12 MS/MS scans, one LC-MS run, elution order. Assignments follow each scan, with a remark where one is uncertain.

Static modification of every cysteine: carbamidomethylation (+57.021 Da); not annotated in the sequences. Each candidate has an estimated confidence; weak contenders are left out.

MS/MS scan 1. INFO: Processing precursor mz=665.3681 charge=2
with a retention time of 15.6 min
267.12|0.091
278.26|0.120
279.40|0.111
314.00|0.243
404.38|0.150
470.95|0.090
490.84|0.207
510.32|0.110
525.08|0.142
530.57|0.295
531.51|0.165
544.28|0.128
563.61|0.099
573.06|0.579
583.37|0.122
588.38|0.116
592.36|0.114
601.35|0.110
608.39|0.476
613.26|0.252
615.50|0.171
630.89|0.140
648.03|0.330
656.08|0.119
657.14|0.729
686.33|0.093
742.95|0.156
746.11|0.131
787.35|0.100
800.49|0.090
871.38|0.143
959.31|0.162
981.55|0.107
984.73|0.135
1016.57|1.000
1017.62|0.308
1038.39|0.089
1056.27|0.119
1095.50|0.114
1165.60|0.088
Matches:
1. NAKGGDKEALAQK | very strong, 98%
Modifications: none; Chemical formula: C55H96N18O20; Precursor mass error: +12.6 ppm; Explained intensity: 46%; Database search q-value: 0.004; Observed mass: 1328.722 Da
Assigned peaks: 1016.57 (y10+), 573.06 (y11++), 608.39 (y12++), 1017.62 (y10+ M+1), 530.57 (y5+), 314.00 (b3+), 959.31 (y9+), 871.38 (b9+), 592.36 (b12++), 787.35 (y7+), 800.49 (b8+), 1038.39 (b11-NH3+), 1165.60 (b12-H2O+)

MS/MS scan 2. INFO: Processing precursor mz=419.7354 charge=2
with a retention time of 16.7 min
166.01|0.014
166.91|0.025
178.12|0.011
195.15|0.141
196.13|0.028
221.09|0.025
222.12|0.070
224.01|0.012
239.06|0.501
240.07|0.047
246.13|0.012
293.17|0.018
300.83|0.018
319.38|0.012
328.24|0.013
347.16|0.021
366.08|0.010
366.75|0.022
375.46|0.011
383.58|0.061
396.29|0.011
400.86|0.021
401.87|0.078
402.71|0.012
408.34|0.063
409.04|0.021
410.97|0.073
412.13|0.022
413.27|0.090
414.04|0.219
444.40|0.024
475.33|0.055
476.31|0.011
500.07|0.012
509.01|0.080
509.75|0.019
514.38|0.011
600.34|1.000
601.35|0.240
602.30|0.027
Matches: no reliable match
Observed mass: 837.456 Da

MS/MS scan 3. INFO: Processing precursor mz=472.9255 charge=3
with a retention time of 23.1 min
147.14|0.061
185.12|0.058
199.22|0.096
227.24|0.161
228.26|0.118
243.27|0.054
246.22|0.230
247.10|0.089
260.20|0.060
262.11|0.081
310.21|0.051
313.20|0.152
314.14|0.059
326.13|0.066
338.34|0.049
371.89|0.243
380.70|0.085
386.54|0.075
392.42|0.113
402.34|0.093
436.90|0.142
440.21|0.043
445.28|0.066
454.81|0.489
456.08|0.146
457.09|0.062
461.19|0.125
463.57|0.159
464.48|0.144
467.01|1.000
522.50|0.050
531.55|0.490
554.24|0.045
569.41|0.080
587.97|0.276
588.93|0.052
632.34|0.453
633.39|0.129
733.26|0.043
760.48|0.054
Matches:
1. ELIEEGKRAESR | strong, 85%
Modifications: none; Chemical formula: C58H101N19O22; Precursor mass error: +12.6 ppm; Explained intensity: 22%; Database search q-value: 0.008; Observed mass: 1415.755 Da
Assigned peaks: 531.55 (y9++), 587.97 (y10++), 392.42 (y10+++), 402.34 (y7++), 262.11 (y2+), 569.41 (b10-H2O++), 445.28 (y4-NH3+), 243.27 (b2+), 338.34 (b3-H2O+)

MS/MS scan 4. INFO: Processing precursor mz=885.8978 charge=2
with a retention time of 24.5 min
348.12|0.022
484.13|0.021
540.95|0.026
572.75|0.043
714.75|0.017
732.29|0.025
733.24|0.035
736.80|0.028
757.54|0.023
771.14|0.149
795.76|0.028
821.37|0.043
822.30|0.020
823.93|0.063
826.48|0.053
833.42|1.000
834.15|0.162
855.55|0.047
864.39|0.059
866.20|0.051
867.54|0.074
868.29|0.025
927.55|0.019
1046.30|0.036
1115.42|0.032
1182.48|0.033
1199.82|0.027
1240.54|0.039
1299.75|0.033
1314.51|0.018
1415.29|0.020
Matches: none found
Observed mass: 1769.781 Da

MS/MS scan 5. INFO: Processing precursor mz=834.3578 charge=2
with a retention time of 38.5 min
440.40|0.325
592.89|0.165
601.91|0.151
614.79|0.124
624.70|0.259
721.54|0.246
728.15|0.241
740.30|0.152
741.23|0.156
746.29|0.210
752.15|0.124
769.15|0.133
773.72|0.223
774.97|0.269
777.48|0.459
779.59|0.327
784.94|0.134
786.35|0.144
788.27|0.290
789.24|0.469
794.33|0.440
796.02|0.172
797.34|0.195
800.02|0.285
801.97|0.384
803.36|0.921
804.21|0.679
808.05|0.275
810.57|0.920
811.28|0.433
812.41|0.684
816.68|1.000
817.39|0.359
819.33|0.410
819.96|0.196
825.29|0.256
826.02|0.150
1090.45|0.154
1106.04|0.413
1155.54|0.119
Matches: unassigned
Observed mass: 1666.701 Da

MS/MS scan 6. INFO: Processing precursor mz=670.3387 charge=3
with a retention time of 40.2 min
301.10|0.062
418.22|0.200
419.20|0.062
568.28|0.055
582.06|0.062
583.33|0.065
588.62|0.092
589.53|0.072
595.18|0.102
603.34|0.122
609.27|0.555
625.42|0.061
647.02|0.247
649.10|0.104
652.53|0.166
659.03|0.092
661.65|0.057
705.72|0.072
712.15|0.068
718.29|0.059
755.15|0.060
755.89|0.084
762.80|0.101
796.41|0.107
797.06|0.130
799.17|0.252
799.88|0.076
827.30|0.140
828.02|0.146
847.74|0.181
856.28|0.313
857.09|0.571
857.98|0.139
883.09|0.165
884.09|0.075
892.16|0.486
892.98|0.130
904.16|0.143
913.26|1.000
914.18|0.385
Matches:
1. ALLDSSYKFHEAHESFK | very strong, 98%
Modifications: none; Chemical formula: C92H133N23O28; Precursor mass error: +12.5 ppm; Explained intensity: 35%; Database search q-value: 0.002; Observed mass: 2007.994 Da
Assigned peaks: 913.26 (y15++), 609.27 (y15+++), 856.28 (y14++), 799.17 (y13++), 904.16 (y15-H2O++), 712.15 (y11++), 582.06 (b10++), 718.29 (y6+)

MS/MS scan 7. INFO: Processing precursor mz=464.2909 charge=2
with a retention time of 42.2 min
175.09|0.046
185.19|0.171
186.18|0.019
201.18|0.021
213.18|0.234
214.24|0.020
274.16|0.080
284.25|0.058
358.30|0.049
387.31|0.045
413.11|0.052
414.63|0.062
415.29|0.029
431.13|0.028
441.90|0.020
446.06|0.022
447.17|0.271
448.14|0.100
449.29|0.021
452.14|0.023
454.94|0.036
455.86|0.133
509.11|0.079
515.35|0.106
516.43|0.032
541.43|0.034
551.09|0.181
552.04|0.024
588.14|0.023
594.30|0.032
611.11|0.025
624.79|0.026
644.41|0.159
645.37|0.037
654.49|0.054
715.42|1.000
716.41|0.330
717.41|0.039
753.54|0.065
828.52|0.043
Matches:
1. VLAEQLVR | very strong, 98%
Modifications: none; Chemical formula: C41H74N12O12; Precursor mass error: +13.3 ppm; Explained intensity: 66%; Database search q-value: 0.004; Observed mass: 926.567 Da
Assigned peaks: 715.42 (y6+), 716.41 (y6+ M+1), 213.18 (b2+), 185.19 (a2+), 644.41 (y5+), 515.35 (y4+), 274.16 (y2+), 753.54 (b7+), 284.25 (b3+), 654.49 (b6+), 358.30 (y6++), 175.09 (y1+), 387.31 (y3+), 828.52 (y7+), 645.37 (y5+ M+1), 541.43 (b5+), 516.43 (y4+ M+1)

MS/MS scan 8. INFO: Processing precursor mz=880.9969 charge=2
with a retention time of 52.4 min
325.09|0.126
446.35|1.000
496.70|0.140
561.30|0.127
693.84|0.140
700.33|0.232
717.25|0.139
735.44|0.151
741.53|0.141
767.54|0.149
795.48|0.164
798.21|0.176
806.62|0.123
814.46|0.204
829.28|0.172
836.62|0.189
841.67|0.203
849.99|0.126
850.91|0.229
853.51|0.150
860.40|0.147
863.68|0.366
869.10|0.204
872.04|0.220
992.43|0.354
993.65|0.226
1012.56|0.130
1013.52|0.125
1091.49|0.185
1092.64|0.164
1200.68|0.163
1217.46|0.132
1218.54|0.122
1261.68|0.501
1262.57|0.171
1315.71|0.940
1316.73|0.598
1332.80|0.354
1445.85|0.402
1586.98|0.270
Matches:
1. AQVIAGLVYERDSIAR | strong, 90%
Modifications: none; Chemical formula: C77H129N23O24; Precursor mass error: +12.0 ppm; Explained intensity: 61%; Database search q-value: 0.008; Observed mass: 1759.979 Da
Assigned peaks: 446.35 (y4+), 1315.71 (b12+), 1316.73 (b12+ M+1), 1261.68 (y11-NH3+), 1445.85 (y13-NH3+), 1332.80 (y12-NH3+), 992.43 (y8-NH3+), 1586.98 (b15+), 700.33 (y6-NH3+), 872.04 (precursor-H2O++), 836.62 (y15-H2O++), 1091.49 (y9-NH3+), 1262.57 (y11-NH3+ M+1), 1200.68 (b11+), 735.44 (b8-NH3+), 717.25 (y6+), 561.30 (y5+)

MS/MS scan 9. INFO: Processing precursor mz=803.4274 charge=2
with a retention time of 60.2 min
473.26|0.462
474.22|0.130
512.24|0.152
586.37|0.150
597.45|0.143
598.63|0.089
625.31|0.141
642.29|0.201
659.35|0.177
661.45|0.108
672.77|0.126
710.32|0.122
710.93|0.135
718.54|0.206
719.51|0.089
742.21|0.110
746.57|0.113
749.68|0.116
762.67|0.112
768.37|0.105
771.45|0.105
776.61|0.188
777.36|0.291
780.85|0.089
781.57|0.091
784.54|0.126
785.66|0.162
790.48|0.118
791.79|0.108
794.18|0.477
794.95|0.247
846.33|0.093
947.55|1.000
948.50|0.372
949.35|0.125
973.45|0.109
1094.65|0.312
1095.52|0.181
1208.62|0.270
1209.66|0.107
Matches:
1. GLNLNFPMSDELKK | strong, 90%
Modifications: none; Chemical formula: C71H116N18O22S; Precursor mass error: +10.6 ppm; Explained intensity: 47%; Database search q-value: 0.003; Observed mass: 1604.840 Da
Assigned peaks: 947.55 (y8+), 794.18 (precursor-H2O++), 948.50 (y8+ M+1), 1094.65 (y9+), 1208.62 (y10+), 718.54 (y12++), 642.29 (b6-NH3+), 1095.52 (y9+ M+1), 659.35 (b6+), 512.24 (b5+), 661.45 (y11++), 1209.66 (y10+ M+1)

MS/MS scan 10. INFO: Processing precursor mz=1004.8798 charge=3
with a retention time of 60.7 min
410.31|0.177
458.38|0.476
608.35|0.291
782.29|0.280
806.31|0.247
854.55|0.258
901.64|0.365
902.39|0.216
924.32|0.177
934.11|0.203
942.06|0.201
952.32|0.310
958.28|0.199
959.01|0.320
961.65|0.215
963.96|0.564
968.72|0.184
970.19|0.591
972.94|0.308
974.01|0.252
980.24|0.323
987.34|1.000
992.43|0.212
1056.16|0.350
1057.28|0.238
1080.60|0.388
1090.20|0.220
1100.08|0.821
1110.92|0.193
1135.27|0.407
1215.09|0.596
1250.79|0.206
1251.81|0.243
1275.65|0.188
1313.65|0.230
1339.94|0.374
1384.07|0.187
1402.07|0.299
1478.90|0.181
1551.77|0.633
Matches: no reliable match
Observed mass: 3011.618 Da

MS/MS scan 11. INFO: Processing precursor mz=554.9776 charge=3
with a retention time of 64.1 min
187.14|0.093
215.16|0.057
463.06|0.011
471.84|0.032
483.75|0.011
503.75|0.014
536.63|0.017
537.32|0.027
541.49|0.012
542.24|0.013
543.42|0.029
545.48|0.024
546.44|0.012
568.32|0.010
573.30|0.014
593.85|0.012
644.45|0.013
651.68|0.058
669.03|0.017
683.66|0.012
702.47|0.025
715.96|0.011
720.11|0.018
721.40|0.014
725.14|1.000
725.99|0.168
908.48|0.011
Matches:
1. TLFDEDGKLAVDIVK | strong, 90%
Modifications: none; Chemical formula: C75H123N17O25; Precursor mass error: +14.0 ppm; Explained intensity: 71%; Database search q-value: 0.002; Observed mass: 1661.911 Da
Assigned peaks: 725.14 (y13++), 187.14 (a2+), 651.68 (y12++), 215.16 (b2+), 471.84 (y9++)

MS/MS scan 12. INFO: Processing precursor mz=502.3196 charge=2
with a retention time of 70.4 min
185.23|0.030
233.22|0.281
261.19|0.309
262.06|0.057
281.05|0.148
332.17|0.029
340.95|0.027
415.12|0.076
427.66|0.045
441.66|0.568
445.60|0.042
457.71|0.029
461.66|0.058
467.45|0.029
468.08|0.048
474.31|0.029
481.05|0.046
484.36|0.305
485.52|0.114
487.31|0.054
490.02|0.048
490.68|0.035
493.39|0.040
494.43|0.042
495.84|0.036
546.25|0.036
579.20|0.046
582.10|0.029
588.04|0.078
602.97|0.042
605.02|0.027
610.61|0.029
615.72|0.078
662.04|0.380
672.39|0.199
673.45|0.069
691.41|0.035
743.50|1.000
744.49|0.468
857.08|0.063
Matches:
1. FLAGLELLK | moderate, 75%
Observed mass: 1002.625 Da
Assigned peaks: 743.50 (y7+), 261.19 (b2+), 484.36 (b5-H2O+), 233.22 (a2+), 672.39 (y6+), 485.52 (b5-H2O+ M+1), 673.45 (y6+ M+1), 493.39 (precursor-H2O++), 332.17 (b3+), 474.31 (a5+)

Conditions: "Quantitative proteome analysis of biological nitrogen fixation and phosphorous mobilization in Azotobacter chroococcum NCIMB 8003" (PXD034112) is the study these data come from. Recorded for this sample: organism: Azotobacter chroococcum; strain: NCIMB 8003; material: cells. Digestion enzyme: trypsin. How were the spectra acquired? On Orbitrap Fusion, using CID. Fragment masses are of low resolution, good to about 0.5 m/z.